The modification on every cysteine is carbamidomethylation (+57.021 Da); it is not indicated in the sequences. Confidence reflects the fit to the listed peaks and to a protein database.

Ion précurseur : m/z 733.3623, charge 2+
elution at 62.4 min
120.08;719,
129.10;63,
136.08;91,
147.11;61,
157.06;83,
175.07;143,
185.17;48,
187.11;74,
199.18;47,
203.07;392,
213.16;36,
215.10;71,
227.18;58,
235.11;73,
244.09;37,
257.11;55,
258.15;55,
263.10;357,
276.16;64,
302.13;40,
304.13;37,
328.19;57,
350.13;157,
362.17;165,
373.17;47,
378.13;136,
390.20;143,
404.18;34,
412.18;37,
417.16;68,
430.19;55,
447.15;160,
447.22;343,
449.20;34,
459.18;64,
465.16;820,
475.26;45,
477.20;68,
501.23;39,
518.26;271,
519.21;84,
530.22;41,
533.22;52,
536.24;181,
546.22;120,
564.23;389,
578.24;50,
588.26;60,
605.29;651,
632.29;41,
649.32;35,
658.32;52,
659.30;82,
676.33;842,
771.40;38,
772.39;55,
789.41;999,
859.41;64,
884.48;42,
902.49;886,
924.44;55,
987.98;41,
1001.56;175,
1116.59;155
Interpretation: SDFDVILASAGNEK (0.99)
Mods: none; Molecular formula: C63H100N16O24; Monoisotopic mass: 1464.7096 Da; Mass error: +0.3 ppm; Bonds covered: 12 of 13; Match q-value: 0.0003; Precursor neutral mass: 1464.710 Da; Residues the ladder does not order: S1-D2
Annotated peaks: 789.41 y8, 902.49 y9, 676.33 y7, 465.16 b4, 120.08 imm F, 605.29 y6, 203.07 b2, 564.23 b5, 263.10 int. DF, 447.22 y4, 518.26 y5, 536.24 a5, 1001.56 y10, 362.17 int. FDV, 447.15 b4-H2O, 350.13 b3, 1116.59 y11, 175.07 a2, 390.20 y3, 378.13 int. DFD, 546.22 b5-H2O, 659.30 b6-H2O, 187.11 int. DV-CO, 235.11 int. DF-CO, 215.10 int. DV, 477.20 int. DFDV, 276.16 y2, 129.10 y1-H2O, 147.11 y1, 588.26 y6-NH3, 227.18 int. IL, 328.19 int. DVI, 258.15 y2-H2O, 772.39 b7-H2O, 430.19 y4-NH3, 658.32 y7-H2O, 185.17 int. VI-CO, 199.18 int. IL-CO, 373.17 y3-NH3, 475.26 int. FDVI, 884.48 y9-H2O, 501.23 y5-NH3, 771.40 y8-H2O, 244.09 int. NE, 213.16 int. VI

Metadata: The digestion used trypsin. The spectra come from Orbitrap Exploris 480, and fragmentation was by HCD.